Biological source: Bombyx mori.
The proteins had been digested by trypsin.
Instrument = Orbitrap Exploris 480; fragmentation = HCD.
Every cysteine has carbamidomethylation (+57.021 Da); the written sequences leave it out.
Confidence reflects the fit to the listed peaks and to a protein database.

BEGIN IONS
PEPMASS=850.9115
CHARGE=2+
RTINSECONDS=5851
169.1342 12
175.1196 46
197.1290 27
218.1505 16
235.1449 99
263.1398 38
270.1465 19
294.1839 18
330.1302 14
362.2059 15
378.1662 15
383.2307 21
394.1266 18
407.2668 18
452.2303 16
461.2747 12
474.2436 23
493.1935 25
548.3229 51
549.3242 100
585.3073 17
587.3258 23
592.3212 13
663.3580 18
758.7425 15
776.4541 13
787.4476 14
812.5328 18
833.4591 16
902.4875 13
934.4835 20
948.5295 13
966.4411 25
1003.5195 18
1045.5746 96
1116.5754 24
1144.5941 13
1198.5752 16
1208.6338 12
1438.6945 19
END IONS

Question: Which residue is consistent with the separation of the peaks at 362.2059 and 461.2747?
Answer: The step is 99.0688; valine (V) has residue mass 99.0684 and matches it.

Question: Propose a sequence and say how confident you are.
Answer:
#1 YVN[Deamidated]DYPTALAMVASGK, near certain

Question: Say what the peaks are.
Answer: 235.1449 is a2; 1045.5746 is y11; 263.1398 is b2; 493.1935 is b4; 383.2307 is int PTAL; 1438.6945 is y14; 270.1465 is int PTA; 394.1266 is int N[Deamidated]DY; 663.3580 is y7; 585.3073 is int PTALAM; 378.1662 is b3; 362.2059 is y4; 330.1302 is int VN[Deamidated]D; 948.5295 is y10; 592.3212 is y6; 1208.6338 is y12; 461.2747 is y5

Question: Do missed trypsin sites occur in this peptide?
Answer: None were missed.